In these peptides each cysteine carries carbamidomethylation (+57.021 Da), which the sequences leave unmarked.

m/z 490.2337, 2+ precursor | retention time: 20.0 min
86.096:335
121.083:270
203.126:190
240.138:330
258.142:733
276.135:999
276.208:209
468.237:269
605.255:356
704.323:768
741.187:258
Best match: FQVDSNNR
Match probability: 70%
Observed mass: 978.453 Da
Fragment matches:
276.135	b2
704.323	y6
605.255	y5

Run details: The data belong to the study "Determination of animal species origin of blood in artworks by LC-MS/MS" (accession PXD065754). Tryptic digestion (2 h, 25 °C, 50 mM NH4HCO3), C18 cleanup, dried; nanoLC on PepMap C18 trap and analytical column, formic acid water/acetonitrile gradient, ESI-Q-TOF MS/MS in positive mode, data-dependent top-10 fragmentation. Sample details: extract: tryptic peptide digest. Proteolysis was carried out with trypsin. Acquisition instrument: timsTOF HT.